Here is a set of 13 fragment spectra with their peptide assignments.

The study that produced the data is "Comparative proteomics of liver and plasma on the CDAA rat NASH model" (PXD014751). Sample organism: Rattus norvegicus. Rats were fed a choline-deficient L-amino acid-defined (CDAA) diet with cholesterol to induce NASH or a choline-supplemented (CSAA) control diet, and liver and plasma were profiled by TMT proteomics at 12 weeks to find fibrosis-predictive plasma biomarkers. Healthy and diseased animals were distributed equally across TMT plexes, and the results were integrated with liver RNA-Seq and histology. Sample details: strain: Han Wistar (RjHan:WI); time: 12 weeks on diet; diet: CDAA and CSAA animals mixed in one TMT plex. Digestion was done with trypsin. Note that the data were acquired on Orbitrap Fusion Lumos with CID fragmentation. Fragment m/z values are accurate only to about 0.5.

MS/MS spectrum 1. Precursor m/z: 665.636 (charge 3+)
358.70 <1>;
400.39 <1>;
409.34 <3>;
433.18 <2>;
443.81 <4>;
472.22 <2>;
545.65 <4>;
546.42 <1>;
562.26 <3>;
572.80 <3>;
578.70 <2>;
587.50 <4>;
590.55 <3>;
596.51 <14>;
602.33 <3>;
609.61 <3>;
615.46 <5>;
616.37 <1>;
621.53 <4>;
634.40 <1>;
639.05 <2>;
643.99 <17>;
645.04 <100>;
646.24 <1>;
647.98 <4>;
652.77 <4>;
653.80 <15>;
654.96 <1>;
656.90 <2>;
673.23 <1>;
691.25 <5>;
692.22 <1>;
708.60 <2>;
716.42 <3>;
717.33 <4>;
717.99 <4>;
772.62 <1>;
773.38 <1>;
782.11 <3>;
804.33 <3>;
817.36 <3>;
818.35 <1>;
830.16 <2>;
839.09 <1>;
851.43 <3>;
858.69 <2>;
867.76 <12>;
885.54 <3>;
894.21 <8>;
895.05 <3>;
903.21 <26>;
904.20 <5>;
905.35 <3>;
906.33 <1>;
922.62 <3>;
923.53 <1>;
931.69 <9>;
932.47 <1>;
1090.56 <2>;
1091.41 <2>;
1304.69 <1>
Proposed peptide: [TMT6plex]-TAENATSGETLEENGAGD, probability 0.99
Mods: a TMT 6/10/11-plex tag on the N-terminus | Theoretical neutral mass: 1993.8915 Da | Intensity explained: 38% | Source protein: Proliferation-associated protein 2G4 (Pa2g4, Q6AYD3) | Location: 377-394 | Measured neutral mass: 1993.886 Da | Order taken from the database: T1-A5, G8-E9, N14-G15
Fragment assignments: 562.26 is y6+; 596.51 is b10++; 643.99 is b11-H2O++; 652.77 is b11++; 691.25 is y7+; 692.22 is y7+ iso1; 716.42 is b5+; 717.33 is b12++; 782.11 is b13++; 804.33 is y8+; 817.36 is b6+; 818.35 is b6+ iso1; 867.76 is b15++; 894.21 is b16-H2O++; 903.21 is b16++; 922.62 is b17-H2O++; 931.69 is b17++; 1090.56 is b9+; 1091.41 is y11+; 1304.69 is b11+

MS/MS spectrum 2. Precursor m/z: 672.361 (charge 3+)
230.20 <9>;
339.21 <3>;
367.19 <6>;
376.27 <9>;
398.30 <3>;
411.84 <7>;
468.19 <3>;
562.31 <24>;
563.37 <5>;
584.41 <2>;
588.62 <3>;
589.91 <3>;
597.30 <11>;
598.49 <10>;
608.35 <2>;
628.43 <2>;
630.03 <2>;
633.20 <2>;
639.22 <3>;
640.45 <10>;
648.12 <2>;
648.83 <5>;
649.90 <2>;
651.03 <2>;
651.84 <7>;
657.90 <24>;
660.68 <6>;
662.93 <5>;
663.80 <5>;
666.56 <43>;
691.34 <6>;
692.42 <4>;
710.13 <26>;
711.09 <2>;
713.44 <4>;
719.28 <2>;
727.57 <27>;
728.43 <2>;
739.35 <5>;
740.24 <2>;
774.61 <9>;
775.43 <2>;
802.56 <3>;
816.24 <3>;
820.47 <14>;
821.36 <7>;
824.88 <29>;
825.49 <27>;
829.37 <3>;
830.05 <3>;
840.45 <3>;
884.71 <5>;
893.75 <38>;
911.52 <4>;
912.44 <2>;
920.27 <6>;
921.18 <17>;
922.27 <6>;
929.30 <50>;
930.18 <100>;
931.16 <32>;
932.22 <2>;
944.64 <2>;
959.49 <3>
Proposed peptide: [TMT6plex]-HTEAATAQREEWK[TMT6plex], probability 0.99
Mods: a TMT 6/10/11-plex tag on the N-terminus and a TMT 6/10/11-plex tag on K13 | Theoretical neutral mass: 2014.0638 Da | Intensity explained: 36% | Source protein: Heterogeneous nuclear ribonucleoprotein D0 (Hnrnpd, Q9JJ54) | Location: 84-96 | Measured neutral mass: 2014.061 Da | Order taken from the database: Q8-E10
Fragment assignments: 339.21 is a1+; 367.19 is b1+; 376.27 is y1+; 468.19 is b2+; 562.31 is y2+; 563.37 is y2+ iso1; 597.30 is b3+; 662.93 is b10++; 666.56 is precursor-H2O+++; 691.34 is y3+; 692.42 is y3+ iso1; 710.13 is y10++; 727.57 is b11++; 739.35 is b5+; 740.24 is b5+ iso1; 774.61 is y11++; 820.47 is y4+ or b12++; 824.88 is y12++; 840.45 is b6+; 911.52 is b7+; 912.44 is b7+ iso1; 959.49 is y5-NH3+

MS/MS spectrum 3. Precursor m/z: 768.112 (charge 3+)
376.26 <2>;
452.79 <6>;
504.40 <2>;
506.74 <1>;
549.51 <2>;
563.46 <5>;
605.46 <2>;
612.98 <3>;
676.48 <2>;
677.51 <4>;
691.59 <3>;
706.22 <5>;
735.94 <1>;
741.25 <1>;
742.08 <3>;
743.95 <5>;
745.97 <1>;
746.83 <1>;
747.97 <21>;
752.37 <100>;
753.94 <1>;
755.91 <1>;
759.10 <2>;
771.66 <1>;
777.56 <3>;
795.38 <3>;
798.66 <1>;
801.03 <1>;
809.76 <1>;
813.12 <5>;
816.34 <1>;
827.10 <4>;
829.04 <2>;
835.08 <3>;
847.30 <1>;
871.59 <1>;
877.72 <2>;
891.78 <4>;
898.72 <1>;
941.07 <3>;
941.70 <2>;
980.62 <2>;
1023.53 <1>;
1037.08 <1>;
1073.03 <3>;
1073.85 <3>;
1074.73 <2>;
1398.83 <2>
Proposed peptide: [TMT6plex]-LTYSTEVFLDGGK[TMT6plex]GK[TMT6plex], probability 0.90
Mods: a TMT 6/10/11-plex tag on the N-terminus, a TMT 6/10/11-plex tag on K13 and a TMT 6/10/11-plex tag on K15 | Theoretical neutral mass: 2301.3189 Da | Intensity explained: 16% | Source protein: Microsomal triglyceride transfer protein large subunit (Mttp, D4A1W8) | Location: 36-50 | Measured neutral mass: 2301.314 Da | Order taken from the database: L1-T5, E6-D10, G11-K15
Fragment assignments: 452.79 is y5++; 747.97 is b12-H2O++; 777.56 is b5-H2O+; 795.38 is b5+; 1398.83 is b10+

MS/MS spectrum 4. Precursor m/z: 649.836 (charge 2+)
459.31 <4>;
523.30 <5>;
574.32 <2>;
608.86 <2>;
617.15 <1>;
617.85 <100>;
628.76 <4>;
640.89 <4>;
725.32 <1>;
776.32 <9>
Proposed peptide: [TMT6plex]-SAGESDM[Oxidation]K[TMT6plex], probability 0.90
Mods: a TMT 6/10/11-plex tag on the N-terminus, oxidation on M7 and a TMT 6/10/11-plex tag on K8 | Theoretical neutral mass: 1297.6590 Da | Intensity explained: 15% | Source protein: Very long chain fatty acid elongase 5 (Elovl5, Q920L7) | Location: 101-108 | Measured neutral mass: 1297.657 Da | Order taken from the database: S1-E4, S5-D6, M7-K8
Fragment assignments: 523.30 is y2+; 574.32 is b4+; 640.89 is precursor-H2O++; 776.32 is b6+

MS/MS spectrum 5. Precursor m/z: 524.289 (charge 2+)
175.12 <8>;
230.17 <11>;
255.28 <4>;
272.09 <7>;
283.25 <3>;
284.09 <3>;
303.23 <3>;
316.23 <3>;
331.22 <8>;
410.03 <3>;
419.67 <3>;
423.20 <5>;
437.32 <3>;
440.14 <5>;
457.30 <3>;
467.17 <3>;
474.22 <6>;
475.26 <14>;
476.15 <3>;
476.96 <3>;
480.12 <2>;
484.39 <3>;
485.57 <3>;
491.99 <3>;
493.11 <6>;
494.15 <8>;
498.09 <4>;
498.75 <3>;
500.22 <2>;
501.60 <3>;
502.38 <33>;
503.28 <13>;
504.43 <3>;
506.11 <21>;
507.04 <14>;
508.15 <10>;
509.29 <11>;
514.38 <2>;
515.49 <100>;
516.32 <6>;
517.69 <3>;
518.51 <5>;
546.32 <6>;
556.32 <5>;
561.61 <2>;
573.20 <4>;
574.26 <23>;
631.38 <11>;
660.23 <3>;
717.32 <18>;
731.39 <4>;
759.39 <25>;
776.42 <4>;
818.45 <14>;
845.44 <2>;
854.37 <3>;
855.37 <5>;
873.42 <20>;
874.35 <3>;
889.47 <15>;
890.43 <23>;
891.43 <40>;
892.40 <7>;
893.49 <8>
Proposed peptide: [TMT6plex]-TGSVGQNR, probability 0.99
Mods: a TMT 6/10/11-plex tag on the N-terminus | Theoretical neutral mass: 1046.5672 Da | Intensity explained: 45% | Measured neutral mass: 1046.563 Da | Order taken from the database: none
Fragment assignments: 175.12 is y1+; 272.09 is y2-NH3+; 303.23 is a1+; 331.22 is b1+; 474.22 is y4+; 475.26 is b3+; 476.15 is b3+ iso1; 515.49 is precursor-H2O++; 546.32 is a4+; 573.20 is y5+; 574.26 is b4+; 631.38 is b5+; 660.23 is y6+; 717.32 is y7+; 731.39 is a6+; 759.39 is b6+; 845.44 is a7+; 855.37 is b7-H2O+; 873.42 is b7+; 874.35 is b7+ iso1

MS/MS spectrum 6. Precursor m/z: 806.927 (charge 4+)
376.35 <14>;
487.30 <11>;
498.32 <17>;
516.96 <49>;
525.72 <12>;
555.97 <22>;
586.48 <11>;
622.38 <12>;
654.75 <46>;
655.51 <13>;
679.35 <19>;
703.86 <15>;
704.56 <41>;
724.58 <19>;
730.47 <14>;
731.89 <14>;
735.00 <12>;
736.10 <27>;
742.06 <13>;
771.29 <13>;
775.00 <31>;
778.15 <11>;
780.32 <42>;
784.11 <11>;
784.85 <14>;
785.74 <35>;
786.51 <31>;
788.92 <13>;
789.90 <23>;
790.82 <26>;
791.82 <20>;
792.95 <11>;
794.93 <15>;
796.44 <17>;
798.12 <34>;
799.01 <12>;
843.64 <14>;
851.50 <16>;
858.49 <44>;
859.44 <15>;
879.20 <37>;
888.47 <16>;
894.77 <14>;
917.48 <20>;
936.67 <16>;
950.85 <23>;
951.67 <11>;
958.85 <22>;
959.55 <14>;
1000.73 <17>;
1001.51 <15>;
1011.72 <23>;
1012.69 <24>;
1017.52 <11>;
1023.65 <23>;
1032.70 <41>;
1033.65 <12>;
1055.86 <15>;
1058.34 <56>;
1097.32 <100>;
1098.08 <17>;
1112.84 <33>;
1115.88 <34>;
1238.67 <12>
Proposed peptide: [TMT6plex]-GDSLQTGINSLK[TMT6plex]VEVDDHGQELQAGR, probability 0.99
Mods: a TMT 6/10/11-plex tag on the N-terminus and a TMT 6/10/11-plex tag on K12 | Theoretical neutral mass: 3223.6839 Da | Intensity explained: 20% | Source protein: C-type lectin domain family 10 member A (Clec10a, P49301) | Location: 92-117 | Measured neutral mass: 3223.679 Da | Order taken from the database: G1-Q5, T6-G7, S10-V15, G19-R26
Fragment assignments: 498.32 is y9++; 555.97 is y10++; 730.47 is b5+; 858.49 is y8+; 859.44 is y8+ iso1; 888.47 is b7+; 1000.73 is b15++; 1055.86 is y17++; 1058.34 is b16++; 1112.84 is y18++; 1115.88 is b17++

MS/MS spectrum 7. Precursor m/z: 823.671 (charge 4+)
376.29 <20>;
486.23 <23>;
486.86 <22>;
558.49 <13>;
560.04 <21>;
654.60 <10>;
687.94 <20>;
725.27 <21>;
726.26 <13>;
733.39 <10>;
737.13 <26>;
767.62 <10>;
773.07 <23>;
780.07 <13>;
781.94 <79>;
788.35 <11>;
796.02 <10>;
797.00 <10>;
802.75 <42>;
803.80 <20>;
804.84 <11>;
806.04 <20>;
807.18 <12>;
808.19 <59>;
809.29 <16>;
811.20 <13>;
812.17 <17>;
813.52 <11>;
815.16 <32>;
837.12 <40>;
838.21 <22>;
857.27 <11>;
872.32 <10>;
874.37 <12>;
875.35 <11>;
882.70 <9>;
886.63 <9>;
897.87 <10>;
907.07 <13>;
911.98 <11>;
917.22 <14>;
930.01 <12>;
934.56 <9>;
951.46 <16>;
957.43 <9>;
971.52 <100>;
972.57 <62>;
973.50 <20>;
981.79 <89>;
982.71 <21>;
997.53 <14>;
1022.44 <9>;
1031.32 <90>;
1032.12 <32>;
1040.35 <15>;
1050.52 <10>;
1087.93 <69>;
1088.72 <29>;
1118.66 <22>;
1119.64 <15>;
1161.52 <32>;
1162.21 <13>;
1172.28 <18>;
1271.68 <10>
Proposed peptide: [TMT6plex]-VLIEAM[Oxidation]VDRAEAEC[Carbamidomethyl]EVLFPGYTHLQR, probability 0.99
Mods: a TMT 6/10/11-plex tag on the N-terminus, oxidation on M6 and carbamidomethylation on C14 | Theoretical neutral mass: 3290.6631 Da | Intensity explained: 38% | Source protein: Argininosuccinate lyase (Asl, P20673) | Location: 138-163 | Measured neutral mass: 3290.655 Da | Order taken from the database: V1-E11, A12-E13, G20-R26
Fragment assignments: 737.13 is b11++; 837.12 is b13++; 874.37 is y7+; 917.22 is b14++; 971.52 is y8+; 972.57 is y8+ iso1; 981.79 is b15++; 1031.32 is b16++; 1087.93 is b17++; 1118.66 is y9+; 1119.64 is y9+ iso1; 1161.52 is b18++

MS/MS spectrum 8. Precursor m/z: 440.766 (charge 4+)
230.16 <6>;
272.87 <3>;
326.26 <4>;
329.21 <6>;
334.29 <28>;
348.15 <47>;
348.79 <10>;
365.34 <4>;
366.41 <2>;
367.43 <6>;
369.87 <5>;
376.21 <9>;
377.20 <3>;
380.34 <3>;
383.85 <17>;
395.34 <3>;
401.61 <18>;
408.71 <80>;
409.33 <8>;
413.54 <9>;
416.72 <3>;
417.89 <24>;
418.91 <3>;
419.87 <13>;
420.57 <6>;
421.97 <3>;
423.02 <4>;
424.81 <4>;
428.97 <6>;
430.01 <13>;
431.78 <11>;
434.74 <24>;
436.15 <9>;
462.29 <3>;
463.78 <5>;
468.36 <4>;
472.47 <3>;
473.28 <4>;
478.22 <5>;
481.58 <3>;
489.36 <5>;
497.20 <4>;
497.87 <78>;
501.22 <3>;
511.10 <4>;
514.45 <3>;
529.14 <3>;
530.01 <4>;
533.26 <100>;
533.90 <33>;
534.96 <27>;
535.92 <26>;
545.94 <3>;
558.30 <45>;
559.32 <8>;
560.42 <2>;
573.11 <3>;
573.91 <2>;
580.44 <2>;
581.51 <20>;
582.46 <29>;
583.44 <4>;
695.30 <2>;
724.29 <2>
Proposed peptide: [TMT6plex]-VTAGHAC[Carbamidomethyl]TK[TMT6plex]K[TMT6plex], probability 0.99
Mods: a TMT 6/10/11-plex tag on the N-terminus, carbamidomethylation on C7, a TMT 6/10/11-plex tag on K9 and a TMT 6/10/11-plex tag on K10 | Theoretical neutral mass: 1759.0383 Da | Intensity explained: 44% | Source protein: Fructose-bisphosphate aldolase (Aldob, F7FHU2) | Location: 265-274 | Measured neutral mass: 1759.035 Da | Order taken from the database: T2-A3, T8-K9
Fragment assignments: 329.21 is b1+; 348.15 is b5++; 376.21 is y1+; 377.20 is y1+ iso1; 383.85 is b6++; 401.61 is y6+++; 417.89 is y3++; 473.28 is a3+; 497.87 is y4++; 501.22 is b3+; 533.26 is y5++; 558.30 is b4+; 559.32 is b4+ iso1; 695.30 is b5+

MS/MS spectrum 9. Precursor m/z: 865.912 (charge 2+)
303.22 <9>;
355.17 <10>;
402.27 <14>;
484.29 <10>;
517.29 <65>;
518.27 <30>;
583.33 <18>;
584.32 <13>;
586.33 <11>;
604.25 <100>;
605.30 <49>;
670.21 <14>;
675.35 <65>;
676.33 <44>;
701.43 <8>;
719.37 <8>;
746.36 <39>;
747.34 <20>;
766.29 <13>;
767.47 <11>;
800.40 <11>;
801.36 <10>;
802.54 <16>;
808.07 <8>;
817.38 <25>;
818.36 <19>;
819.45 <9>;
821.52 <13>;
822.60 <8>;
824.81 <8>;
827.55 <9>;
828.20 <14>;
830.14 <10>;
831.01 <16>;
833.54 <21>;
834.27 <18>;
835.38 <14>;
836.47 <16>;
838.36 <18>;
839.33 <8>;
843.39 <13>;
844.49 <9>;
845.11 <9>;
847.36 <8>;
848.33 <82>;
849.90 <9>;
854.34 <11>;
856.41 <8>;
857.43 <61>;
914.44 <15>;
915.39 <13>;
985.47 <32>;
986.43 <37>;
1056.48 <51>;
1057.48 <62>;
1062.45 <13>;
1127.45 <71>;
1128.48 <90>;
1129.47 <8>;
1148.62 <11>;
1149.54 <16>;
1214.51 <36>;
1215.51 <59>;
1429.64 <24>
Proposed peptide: [Acetyl]-AAAVEVSDEAAASDVQR, probability 0.99
Mods: acetylation on the N-terminus | Theoretical neutral mass: 1729.8119 Da | Intensity explained: 45% | Measured neutral mass: 1729.809 Da | Order taken from the database: A1-V4, D8-E9, Q16-R17
Fragment assignments: 303.22 is y2+; 355.17 is b4+; 402.27 is y3+; 484.29 is b5+; 517.29 is y4+; 518.27 is y4+ iso1; 583.33 is b6+; 586.33 is y5-H2O+; 604.25 is y5+; 605.30 is y5+ iso1; 670.21 is b7+; 675.35 is y6+; 746.36 is y7+; 747.34 is y7+ iso1; 800.40 is y8-NH3+ or y16-H2O++; 817.38 is y8+; 914.44 is b9+; 985.47 is b10+; 1056.48 is b11+; 1127.45 is b12+; 1148.62 is y11+; 1214.51 is b13+

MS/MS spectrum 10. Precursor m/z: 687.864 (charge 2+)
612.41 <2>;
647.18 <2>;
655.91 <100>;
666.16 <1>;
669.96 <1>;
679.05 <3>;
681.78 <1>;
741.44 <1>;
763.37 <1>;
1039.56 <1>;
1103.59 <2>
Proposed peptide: [TMT6plex]-M[Oxidation]QEENLIPR, probability 0.90
Mods: a TMT 6/10/11-plex tag on the N-terminus and oxidation on M1 | Theoretical neutral mass: 1373.7176 Da | Intensity explained: 7% | Source protein: Leucine-rich PPR motif-containing protein, mitochondrial (Lrpprc, Q5SGE0) | Location: 980-988 | Measured neutral mass: 1373.713 Da | Order taken from the database: M1-E4, N5-I7, P8-R9
Fragment assignments: 612.41 is y5+; 679.05 is precursor-H2O++; 763.37 is b4+; 1103.59 is b7+

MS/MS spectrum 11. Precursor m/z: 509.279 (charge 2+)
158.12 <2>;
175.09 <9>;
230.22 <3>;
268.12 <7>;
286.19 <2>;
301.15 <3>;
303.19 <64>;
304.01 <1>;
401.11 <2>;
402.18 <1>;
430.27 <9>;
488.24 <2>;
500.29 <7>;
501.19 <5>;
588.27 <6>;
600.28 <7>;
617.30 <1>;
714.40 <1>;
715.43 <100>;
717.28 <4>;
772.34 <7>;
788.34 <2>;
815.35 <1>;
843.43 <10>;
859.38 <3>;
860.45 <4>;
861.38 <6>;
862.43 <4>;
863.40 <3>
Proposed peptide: [TMT6plex]-AEAVDGAR, probability 0.99
Mods: a TMT 6/10/11-plex tag on the N-terminus | Theoretical neutral mass: 1016.5454 Da | Intensity explained: 80% | Source protein: Gamma-butyrobetaine dioxygenase (Bbox1, Q9QZU7) | Location: 8-15 | Measured neutral mass: 1016.543 Da | Order taken from the database: A3-V4
Fragment assignments: 175.09 is y1+; 301.15 is b1+; 303.19 is y3+; 401.11 is y4-NH3+; 430.27 is b2+; 588.27 is y6+; 600.28 is b4+; 715.43 is b5+; 717.28 is y7+; 772.34 is b6+; 843.43 is b7+

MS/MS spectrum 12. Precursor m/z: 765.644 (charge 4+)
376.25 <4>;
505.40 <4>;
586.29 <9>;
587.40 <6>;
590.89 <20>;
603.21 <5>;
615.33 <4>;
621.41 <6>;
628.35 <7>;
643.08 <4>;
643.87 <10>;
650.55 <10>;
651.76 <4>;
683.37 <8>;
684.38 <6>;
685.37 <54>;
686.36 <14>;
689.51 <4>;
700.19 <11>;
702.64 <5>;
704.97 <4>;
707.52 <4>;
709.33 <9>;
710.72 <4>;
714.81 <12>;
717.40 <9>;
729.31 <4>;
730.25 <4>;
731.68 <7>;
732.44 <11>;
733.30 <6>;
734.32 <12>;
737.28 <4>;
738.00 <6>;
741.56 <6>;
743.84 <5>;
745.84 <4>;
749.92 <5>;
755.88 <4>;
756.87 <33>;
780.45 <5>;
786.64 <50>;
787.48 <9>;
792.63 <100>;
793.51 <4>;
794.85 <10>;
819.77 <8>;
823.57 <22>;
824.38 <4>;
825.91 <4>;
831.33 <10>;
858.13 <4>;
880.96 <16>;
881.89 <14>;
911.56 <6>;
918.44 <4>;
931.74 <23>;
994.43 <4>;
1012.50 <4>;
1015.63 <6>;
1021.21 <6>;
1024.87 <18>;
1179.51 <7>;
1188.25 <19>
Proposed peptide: [TMT6plex]-ADGIVPETWTDGPK[TMT6plex]DTSVEDALER, probability 0.99
Mods: a TMT 6/10/11-plex tag on the N-terminus and a TMT 6/10/11-plex tag on K14 | Theoretical neutral mass: 3058.5501 Da | Intensity explained: 51% | Source protein: Large ribosomal subunit protein uL24m (Mrpl24, Q66H47) | Location: 162-185 | Measured neutral mass: 3058.547 Da | Order taken from the database: A1-I4, P6-E7, P13-D15, D20-R24
Fragment assignments: 586.29 is b4+; 603.21 is y5+; 650.55 is b10++; 685.37 is b5+; 686.36 is b5+ iso1; 717.40 is y17+++; 732.44 is y6+; 733.30 is y6+ iso1; 792.63 is y19+++; 794.85 is y12++; 823.57 is y13++; 831.33 is y7+; 880.96 is y14++; 911.56 is b7+; 918.44 is y8+; 931.74 is y15++; 1012.50 is b8+; 1021.21 is b15++; 1024.87 is y16++; 1188.25 is y19++

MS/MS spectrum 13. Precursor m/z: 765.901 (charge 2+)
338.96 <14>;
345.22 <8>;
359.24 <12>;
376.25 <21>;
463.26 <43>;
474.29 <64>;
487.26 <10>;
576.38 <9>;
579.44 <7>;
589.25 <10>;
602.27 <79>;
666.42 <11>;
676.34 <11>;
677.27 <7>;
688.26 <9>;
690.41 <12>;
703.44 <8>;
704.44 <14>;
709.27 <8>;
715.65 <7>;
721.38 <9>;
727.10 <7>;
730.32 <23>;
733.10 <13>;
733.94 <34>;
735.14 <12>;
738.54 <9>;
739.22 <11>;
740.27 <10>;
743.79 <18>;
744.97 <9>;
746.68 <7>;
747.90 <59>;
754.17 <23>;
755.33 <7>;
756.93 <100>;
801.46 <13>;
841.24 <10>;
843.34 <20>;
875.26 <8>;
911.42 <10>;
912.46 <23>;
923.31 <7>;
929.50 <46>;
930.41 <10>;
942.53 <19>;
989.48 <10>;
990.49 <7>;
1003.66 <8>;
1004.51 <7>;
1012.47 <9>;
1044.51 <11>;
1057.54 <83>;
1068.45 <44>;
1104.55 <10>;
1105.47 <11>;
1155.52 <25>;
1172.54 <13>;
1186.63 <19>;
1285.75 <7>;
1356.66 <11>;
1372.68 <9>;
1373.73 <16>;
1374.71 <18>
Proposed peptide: [TMT6plex]-EQDQLVDEVAR, probability 0.99
Mods: a TMT 6/10/11-plex tag on the N-terminus | Theoretical neutral mass: 1529.7888 Da | Intensity explained: 51% | Measured neutral mass: 1529.787 Da | Order taken from the database: none
Fragment assignments: 345.22 is y3+; 359.24 is b1+; 474.29 is y4+; 487.26 is b2+; 589.25 is y5+; 602.27 is b3+; 688.26 is y6+; 730.32 is b4+; 756.93 is precursor-H2O++; 801.46 is y7+; 843.34 is b5+; 912.46 is y8-NH3+; 929.50 is y8+; 930.41 is y8+ iso1; 942.53 is b6+; 1044.51 is y9+; 1057.54 is b7+; 1155.52 is y10-NH3+; 1172.54 is y10+; 1186.63 is b8+; 1285.75 is b9+; 1356.66 is b10+